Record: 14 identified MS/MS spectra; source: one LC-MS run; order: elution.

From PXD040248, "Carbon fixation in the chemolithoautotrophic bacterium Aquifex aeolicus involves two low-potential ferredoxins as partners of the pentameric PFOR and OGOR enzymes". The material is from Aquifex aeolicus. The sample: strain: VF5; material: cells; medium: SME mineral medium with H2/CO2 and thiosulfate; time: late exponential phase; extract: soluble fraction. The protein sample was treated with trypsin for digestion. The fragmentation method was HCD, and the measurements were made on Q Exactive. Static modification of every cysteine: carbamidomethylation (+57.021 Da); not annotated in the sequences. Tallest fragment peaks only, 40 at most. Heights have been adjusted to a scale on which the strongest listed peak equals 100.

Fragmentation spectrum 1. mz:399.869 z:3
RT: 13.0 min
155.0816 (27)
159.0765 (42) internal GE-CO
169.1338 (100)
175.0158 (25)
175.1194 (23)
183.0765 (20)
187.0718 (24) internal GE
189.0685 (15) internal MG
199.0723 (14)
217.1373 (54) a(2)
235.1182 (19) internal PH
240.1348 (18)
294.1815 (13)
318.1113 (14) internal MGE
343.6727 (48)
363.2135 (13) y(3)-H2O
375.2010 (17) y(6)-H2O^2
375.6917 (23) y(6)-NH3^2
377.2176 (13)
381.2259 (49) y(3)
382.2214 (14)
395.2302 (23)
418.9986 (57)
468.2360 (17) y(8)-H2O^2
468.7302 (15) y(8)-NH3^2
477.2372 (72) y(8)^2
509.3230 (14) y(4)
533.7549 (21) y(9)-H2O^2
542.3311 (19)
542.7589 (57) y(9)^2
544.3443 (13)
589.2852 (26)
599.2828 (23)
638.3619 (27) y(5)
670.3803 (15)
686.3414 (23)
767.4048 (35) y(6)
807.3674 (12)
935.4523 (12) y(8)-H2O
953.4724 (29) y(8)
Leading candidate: LMGEEEKPHK - 0.99

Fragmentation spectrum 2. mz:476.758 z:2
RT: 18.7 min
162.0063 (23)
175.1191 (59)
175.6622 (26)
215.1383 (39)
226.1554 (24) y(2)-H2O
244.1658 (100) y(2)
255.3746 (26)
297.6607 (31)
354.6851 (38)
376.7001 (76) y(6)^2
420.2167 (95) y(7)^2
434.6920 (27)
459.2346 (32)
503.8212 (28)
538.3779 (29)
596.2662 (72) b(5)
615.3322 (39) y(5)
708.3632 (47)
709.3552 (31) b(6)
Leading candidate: ISHEEIPK - 0.99

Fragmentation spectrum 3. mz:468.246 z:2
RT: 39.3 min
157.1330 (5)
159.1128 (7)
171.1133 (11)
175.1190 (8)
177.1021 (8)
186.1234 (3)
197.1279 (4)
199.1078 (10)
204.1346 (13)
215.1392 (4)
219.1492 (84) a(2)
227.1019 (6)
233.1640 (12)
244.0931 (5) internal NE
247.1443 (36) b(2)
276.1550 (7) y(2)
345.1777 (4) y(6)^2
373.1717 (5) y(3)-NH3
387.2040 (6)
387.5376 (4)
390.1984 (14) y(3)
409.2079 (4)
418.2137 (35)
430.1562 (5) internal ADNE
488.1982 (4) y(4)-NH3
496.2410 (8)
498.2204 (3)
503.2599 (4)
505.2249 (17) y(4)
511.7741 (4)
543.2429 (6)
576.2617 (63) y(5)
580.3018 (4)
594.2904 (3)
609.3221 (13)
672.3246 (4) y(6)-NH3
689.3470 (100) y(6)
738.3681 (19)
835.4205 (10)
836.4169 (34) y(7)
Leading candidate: VFIADNEK - 0.99
Further peaks fit a co-eluting peptide: TPELYEGK (2+), giving 199.1078 is b(2); 204.1346 is y(2); 496.2410 is y(4); 609.3221 is y(5); 738.3681 is y(6); 835.4205 is y(7)

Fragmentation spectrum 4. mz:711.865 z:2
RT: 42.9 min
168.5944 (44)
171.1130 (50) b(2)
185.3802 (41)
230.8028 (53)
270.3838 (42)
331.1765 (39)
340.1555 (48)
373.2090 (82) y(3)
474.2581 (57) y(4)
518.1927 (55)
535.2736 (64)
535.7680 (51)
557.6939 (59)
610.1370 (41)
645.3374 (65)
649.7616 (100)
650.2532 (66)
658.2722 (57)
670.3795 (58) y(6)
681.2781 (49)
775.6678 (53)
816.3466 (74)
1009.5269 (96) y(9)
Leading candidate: VAENPQNPVTPEK - 0.90

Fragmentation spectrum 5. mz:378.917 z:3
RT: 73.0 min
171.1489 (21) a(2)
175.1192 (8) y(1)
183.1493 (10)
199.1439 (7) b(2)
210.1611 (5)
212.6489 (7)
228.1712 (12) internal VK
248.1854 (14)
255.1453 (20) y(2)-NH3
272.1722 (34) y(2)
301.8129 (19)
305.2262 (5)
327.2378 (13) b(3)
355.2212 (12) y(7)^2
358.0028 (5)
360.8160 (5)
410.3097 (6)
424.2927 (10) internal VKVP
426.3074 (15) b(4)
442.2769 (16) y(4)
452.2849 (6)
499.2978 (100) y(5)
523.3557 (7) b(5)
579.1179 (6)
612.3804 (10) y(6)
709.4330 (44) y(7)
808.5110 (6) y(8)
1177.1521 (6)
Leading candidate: VVKVPLGGIPR - 0.99

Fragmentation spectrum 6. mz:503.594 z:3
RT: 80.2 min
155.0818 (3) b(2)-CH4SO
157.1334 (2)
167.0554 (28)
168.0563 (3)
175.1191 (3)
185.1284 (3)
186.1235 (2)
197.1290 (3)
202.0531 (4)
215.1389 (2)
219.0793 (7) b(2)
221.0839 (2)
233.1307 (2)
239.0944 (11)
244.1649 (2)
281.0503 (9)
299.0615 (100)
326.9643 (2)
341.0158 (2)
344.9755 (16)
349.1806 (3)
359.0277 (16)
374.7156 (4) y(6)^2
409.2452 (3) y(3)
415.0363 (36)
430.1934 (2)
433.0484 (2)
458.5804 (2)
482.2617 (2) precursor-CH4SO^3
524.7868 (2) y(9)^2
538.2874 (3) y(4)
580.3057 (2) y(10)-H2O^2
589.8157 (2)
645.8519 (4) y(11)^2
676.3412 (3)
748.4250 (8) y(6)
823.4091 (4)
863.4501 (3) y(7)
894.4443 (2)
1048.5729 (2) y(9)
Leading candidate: AM(+15.99)IEGKDPLEYVK - 0.90

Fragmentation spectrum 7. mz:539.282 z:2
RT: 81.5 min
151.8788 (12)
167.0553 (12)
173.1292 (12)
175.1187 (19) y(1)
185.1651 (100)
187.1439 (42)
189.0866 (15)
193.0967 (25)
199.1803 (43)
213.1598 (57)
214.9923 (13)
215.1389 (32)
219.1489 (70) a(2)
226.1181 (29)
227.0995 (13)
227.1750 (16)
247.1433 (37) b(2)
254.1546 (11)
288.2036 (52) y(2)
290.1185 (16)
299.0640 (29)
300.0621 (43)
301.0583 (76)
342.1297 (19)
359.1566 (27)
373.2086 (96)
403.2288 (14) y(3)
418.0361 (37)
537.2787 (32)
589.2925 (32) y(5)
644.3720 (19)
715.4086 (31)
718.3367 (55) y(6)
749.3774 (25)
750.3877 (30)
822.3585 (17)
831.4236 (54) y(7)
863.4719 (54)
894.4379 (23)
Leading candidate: VFIEGEDLR - 0.99

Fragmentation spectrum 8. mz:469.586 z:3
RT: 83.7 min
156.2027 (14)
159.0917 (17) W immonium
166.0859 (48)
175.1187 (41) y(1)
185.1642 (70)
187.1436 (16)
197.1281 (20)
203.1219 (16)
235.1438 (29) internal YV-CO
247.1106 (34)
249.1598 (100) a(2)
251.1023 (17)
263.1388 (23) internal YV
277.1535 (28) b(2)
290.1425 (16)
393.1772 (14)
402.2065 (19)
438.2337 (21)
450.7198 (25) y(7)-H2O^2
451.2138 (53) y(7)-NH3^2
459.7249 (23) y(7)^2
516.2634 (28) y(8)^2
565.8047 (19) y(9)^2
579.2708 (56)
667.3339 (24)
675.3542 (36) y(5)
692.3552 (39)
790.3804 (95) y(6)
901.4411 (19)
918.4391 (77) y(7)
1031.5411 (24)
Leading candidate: LYVIQDGKWER - 0.99

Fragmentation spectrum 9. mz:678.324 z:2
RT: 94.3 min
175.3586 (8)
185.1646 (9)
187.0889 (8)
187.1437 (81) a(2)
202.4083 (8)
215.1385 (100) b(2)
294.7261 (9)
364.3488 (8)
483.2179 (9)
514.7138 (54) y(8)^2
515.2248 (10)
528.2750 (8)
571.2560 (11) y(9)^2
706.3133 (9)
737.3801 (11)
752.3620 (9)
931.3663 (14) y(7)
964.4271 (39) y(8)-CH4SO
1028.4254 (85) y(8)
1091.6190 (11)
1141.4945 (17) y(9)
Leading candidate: TLLPDM(+15.99)EETYK - 0.90

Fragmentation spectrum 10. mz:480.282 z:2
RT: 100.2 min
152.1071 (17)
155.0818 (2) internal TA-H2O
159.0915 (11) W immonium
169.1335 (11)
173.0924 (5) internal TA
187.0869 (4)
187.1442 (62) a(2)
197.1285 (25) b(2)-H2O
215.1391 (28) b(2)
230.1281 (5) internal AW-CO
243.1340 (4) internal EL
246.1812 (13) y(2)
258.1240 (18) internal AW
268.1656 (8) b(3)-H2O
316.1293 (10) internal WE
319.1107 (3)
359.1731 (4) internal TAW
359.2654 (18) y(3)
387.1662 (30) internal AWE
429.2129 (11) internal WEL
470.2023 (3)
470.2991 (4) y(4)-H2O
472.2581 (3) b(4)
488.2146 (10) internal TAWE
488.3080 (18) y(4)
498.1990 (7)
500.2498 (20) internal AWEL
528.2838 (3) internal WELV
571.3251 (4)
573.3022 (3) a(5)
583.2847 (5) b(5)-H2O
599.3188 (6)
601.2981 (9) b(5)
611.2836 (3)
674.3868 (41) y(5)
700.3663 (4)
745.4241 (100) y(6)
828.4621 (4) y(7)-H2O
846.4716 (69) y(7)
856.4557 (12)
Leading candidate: LTAWELVK - 0.99

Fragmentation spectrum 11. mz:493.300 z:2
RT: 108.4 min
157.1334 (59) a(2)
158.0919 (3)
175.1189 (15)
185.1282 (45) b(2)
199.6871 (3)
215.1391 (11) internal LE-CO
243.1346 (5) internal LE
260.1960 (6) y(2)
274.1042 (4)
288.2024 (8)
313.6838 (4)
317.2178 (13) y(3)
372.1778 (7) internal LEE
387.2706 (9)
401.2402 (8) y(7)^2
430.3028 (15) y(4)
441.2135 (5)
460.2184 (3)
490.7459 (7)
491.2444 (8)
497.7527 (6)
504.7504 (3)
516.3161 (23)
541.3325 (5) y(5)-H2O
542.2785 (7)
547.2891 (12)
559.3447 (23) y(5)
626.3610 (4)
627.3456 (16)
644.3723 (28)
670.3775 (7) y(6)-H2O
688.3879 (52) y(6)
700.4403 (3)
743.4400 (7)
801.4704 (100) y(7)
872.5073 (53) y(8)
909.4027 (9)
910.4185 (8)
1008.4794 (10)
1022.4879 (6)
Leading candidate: LALEELGLK - 0.99

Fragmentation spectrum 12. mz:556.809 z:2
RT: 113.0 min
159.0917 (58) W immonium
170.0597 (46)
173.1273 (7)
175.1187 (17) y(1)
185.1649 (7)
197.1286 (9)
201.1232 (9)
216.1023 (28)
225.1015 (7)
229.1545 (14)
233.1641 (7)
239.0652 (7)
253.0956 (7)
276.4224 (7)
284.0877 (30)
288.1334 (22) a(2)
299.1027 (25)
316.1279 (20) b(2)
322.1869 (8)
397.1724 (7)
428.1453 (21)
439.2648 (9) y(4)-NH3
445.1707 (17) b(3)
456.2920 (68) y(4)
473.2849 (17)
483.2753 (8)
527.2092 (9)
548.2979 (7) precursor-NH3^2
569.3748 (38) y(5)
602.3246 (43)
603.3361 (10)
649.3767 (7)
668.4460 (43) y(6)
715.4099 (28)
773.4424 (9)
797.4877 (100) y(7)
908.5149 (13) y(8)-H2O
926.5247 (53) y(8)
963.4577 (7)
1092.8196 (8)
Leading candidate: WEEVIPALR - 0.99

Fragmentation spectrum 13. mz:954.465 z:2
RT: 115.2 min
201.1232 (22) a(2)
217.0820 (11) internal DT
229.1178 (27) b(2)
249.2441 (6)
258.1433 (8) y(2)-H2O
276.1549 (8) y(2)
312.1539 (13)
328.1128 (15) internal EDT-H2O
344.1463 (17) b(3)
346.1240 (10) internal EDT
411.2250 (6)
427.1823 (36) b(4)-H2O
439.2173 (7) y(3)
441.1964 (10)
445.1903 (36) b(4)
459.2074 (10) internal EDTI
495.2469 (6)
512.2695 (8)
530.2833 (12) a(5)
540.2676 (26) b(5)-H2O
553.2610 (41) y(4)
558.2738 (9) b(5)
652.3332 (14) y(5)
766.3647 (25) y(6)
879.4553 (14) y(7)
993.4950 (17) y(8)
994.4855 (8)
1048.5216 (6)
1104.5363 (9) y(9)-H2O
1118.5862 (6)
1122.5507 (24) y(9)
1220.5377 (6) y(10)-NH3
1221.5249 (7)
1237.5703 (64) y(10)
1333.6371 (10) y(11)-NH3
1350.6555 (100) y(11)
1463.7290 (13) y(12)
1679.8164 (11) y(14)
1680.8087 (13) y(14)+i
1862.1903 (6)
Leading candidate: VEDTILDENLNVNYEK - 0.99

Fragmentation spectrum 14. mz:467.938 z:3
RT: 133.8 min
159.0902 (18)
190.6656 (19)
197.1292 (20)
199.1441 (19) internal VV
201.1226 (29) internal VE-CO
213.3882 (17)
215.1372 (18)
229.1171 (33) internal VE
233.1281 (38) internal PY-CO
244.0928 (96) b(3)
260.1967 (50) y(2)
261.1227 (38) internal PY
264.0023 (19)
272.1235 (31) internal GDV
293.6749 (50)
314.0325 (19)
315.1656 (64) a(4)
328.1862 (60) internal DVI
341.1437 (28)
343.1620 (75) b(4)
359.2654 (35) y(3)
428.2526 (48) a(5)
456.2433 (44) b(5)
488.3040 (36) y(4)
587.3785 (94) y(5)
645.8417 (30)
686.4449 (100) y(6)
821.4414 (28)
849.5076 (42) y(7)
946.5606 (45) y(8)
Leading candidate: AGDVIPYVVEVLK - 0.99